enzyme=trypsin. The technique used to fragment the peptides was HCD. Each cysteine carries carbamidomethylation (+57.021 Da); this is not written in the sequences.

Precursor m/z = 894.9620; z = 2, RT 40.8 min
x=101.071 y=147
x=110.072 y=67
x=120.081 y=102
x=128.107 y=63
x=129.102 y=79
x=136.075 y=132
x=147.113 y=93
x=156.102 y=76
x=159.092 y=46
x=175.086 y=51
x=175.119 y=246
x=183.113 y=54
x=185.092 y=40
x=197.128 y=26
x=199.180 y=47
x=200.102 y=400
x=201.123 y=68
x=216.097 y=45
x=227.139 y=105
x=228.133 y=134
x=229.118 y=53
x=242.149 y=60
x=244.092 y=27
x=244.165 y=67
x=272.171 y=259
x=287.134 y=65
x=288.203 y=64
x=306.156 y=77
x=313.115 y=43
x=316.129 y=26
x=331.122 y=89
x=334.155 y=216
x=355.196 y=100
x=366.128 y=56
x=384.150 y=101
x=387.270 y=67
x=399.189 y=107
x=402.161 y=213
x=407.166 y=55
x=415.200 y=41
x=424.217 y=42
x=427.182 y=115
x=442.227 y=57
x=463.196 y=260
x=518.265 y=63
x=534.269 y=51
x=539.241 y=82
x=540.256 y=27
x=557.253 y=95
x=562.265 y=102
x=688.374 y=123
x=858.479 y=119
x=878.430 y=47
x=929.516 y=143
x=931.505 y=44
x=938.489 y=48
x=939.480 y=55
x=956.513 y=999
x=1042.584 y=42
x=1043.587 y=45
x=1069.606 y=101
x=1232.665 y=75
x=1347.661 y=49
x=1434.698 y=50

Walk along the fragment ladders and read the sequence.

Precursor m/z 894.9620 at 2+ works out to 1787.909 Da neutral mass.

We read the y series from the C-terminus, starting from water plus a proton (19.018):
y1 175.119: +156.101 = R
y2 288.203: +113.084 = L/I
y3 387.270: +99.067 = V
y? 956.513: +569.243 = a gap, not read here
y? 1069.606: +113.093 = L/I
y? 1232.665: +163.059 = Y
Gap from the last y ion to MH+: 556.25 = a gap, not read here

b ladder from the N-terminus, baseline proton = 1.007:
b1 156.102: +155.095 = L/I with the terminal +42.01
b2 227.139: +71.037 = A
b3 355.196: +128.057 = Q
b4 442.227: +87.031 = S
b5 557.253: +115.026 = D

The steps fix [+42.0106]-LAQSDYL(569.243 Da)VLR, where a mass stands for residues that they leave open. Any L could be I.

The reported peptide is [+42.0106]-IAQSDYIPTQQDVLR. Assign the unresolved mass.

The gap of 569.243 is PTQQD, calculated 569.245.
Peptide mass: 1787.905 Da (calculated).

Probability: 99%
Ion assignments: 101.071 = Q immonium, 128.107 = a1, 136.075 = Y immonium, 156.102 = b1, 175.119 = y1, 227.139 = b2, 287.134 = internal AQS, 288.203 = y2, 313.115 = internal QSD-H2O, 331.122 = internal QSD, 355.196 = b3, 366.128 = internal SDY, 387.270 = y3, 402.161 = internal AQSD, 424.217 = b4-H2O, 442.227 = b4, 539.241 = b5-H2O, 557.253 = b5, 938.489 = y8-H2O, 939.480 = y8-NH3, 956.513 = y8, 1069.606 = y9, 1232.665 = y10, 1434.698 = y12